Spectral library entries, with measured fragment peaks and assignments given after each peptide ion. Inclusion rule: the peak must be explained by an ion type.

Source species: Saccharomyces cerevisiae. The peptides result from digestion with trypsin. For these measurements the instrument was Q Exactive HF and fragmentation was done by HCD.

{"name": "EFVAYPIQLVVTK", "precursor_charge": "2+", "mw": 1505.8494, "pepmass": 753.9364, "peaks": [[120.081,0.29,"imm(F)"],[129.103,0.14,"y1-H2O"],[136.076,0.28,"imm(Y)"],[143.118,0.16,"int VA-CO"],[147.113,0.07,"y1"],[171.113,0.07,"int VA"],[173.129,0.06,"int VT-CO"],[183.149,0.10,"int PI-CO"],[201.123,0.08,"int VT"],[211.145,0.07,"int PI"],[235.108,0.07,"int AY"],[248.161,0.08,"y2"],[249.124,0.49,"a2"],[259.109,0.13,"b2-H2O"],[277.118,0.61,"b2"],[318.182,0.07,"int FVA"],[339.204,0.28,"int PIQ"],[347.233,0.08,"y3"],[358.177,0.50,"b3-H2O"],[376.187,0.32,"b3"],[447.225,0.13,"b4"],[449.294,0.12,"y8++"],[452.288,0.29,"int PIQL"],[530.826,0.06,"y9++"],[551.356,0.34,"int PIQLV"],[559.383,0.10,"y5"],[650.424,0.19,"int PIQLVV"],[687.444,0.12,"y6"],[897.579,1.00,"y8"],[1060.641,0.32,"y9"],[1131.680,0.30,"y10"],[1230.753,0.10,"y11"]]}
Probability: 90%

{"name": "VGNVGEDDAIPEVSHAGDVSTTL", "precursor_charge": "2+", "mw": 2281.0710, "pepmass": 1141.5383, "peaks": [[233.149,0.04,"y2"],[271.140,0.32,"b3"],[342.214,0.19,"a4"],[370.209,0.08,"b4"],[539.246,0.07,"b6-NH3"],[550.263,0.05,"int PEVSH"],[556.275,0.04,"b6"],[621.300,0.11,"int PEVSHA"],[654.280,0.04,"b7-NH3"],[671.305,0.05,"b7"],[768.308,0.04,"b8-H2O"],[769.294,0.05,"b8-NH3"],[839.352,0.05,"b9-H2O"],[840.335,0.16,"b9-NH3"],[857.362,0.11,"b9"],[900.442,0.10,"y9"],[942.454,0.04,"a10"],[952.437,0.05,"b10-H2O"],[953.423,0.12,"b10-NH3"],[970.452,0.10,"b10"],[987.476,0.13,"y10"],[1086.539,0.06,"y11"],[1294.633,0.08,"y13-H2O"],[1312.641,1.00,"y13"],[1425.719,0.10,"y14"],[1496.766,0.05,"y15"],[1611.790,0.04,"y16"],[1726.808,0.05,"y17"],[1912.882,0.08,"y19"]]}
Probability: 99%

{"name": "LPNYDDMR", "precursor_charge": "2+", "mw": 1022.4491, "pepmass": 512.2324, "peaks": [[112.087,0.02,"imm(R-NH3)"],[136.076,0.07,"imm(Y)"],[158.093,0.03,"y1-NH3"],[175.119,0.13,"y1"],[183.150,0.16,"a2"],[184.108,0.07,"int PN-CO"],[211.144,0.07,"b2"],[212.103,0.33,"int PN"],[289.133,0.03,"y2-NH3"],[306.159,0.94,"y2"],[325.187,0.02,"b3"],[375.168,0.04,"int PNY"],[421.187,0.17,"y3"],[447.177,0.19,"y7-NH3++"],[455.691,0.50,"y7++"],[490.196,0.04,"int PNYD"],[508.168,0.03,"int NYDD"],[536.213,0.17,"y4"],[605.221,0.17,"int PNYDD"],[699.278,0.51,"y5"],[701.272,0.02,"b6-NH3"],[718.306,0.03,"b6"],[796.293,0.23,"y6-NH3"],[813.320,1.00,"y6"],[893.351,0.03,"y7-NH3"],[910.373,0.43,"y7"]]}
Probability: 99%

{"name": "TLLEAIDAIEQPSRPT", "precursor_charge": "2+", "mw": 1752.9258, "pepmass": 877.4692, "peaks": [[187.144,0.35,"a2"],[215.139,0.55,"b2"],[217.118,0.12,"y2"],[243.134,0.18,"int LE"],[300.155,0.05,"int AID"],[310.212,0.05,"b3-H2O"],[314.171,0.22,"int LEA"],[328.223,0.15,"b3"],[341.192,0.06,"int PSR"],[371.192,0.05,"int IEQ"],[373.222,0.04,"y3"],[427.257,0.05,"int LLEA"],[429.199,0.05,"int EAID"],[439.256,0.05,"b4-H2O"],[457.267,0.12,"b4"],[460.254,0.04,"y4"],[500.310,0.06,"a5"],[510.293,0.19,"b5-H2O"],[528.304,0.22,"b5"],[557.305,0.79,"y5"],[623.381,0.04,"b6-H2O"],[667.355,0.05,"y6-H2O"],[668.338,0.12,"y6-NH3"],[685.364,0.31,"y6"],[738.402,0.04,"b7-H2O"],[756.416,0.07,"b7"],[796.393,0.05,"y7-H2O"],[809.445,0.08,"b8-H2O"],[814.406,0.55,"y7"],[827.452,0.11,"b8"],[927.491,0.37,"y8"],[998.526,0.47,"y9"],[1096.525,0.04,"y10-NH3"],[1113.555,1.00,"y10"],[1226.639,0.48,"y11"],[1297.677,0.42,"y12"],[1426.719,0.30,"y13"],[1537.823,0.09,"b14"],[1539.809,0.11,"y14"]]}
Probability: 99%

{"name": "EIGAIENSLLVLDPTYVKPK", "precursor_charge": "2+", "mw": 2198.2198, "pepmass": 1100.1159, "peaks": [[129.103,0.27,"y1-H2O"],[136.076,0.15,"imm(Y)"],[215.138,0.11,"a2"],[242.151,0.14,"int IGA"],[243.133,0.13,"b2"],[244.166,0.28,"y2"],[282.145,0.16,"b3-H2O"],[300.155,0.21,"b3"],[353.181,0.26,"b4-H2O"],[357.178,0.11,"int IEN"],[371.190,0.30,"b4"],[372.261,0.20,"y3"],[461.241,0.13,"int PTYV"],[589.335,0.12,"int PTYVK"],[796.382,0.16,"b8-H2O"],[832.496,1.00,"y7"],[909.466,0.11,"b9-H2O"],[927.466,0.30,"b9"],[947.524,0.30,"y8"],[1060.610,0.41,"y9"],[1159.674,0.44,"y10"],[1272.767,0.44,"y11"],[1472.884,0.12,"y13"],[1586.923,0.17,"y14"],[1715.957,0.20,"y15"]]}
Probability: 99%

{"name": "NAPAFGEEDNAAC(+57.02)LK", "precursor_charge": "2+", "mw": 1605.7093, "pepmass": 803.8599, "peaks": [[120.081,0.13,"imm(F)"],[129.103,0.14,"y1-H2O"],[130.087,0.05,"y1-NH3"],[141.102,0.33,"int AP-CO"],[147.113,0.13,"y1"],[158.093,0.31,"a2"],[169.097,0.68,"int AP"],[186.088,0.18,"b2"],[260.197,0.10,"y2"],[283.140,0.18,"b3"],[316.166,0.19,"int PAF"],[337.151,0.08,"b4-NH3"],[354.178,0.09,"b4"],[373.191,0.06,"int PAFG"],[420.228,0.21,"y3"],[473.254,0.05,"y4-H2O"],[484.223,0.04,"b5-NH3"],[491.269,0.15,"y4"],[501.251,0.11,"b5"],[502.234,0.10,"int PAFGE"],[562.303,0.10,"y5"],[627.277,0.13,"y11++"],[631.270,0.05,"int PAFGEE"],[676.346,0.18,"y6"],[702.317,0.07,"y13-H2O++"],[702.808,0.04,"y13-NH3++"],[711.323,1.00,"y13++"],[746.839,0.05,"y14++"],[791.372,0.18,"y7"],[920.415,0.30,"y8"],[931.378,0.05,"b9"],[1049.455,0.19,"y9"],[1106.480,0.80,"y10"],[1253.548,0.67,"y11"],[1324.584,0.27,"y12"],[1421.636,0.25,"y13"]]}
Probability: 99%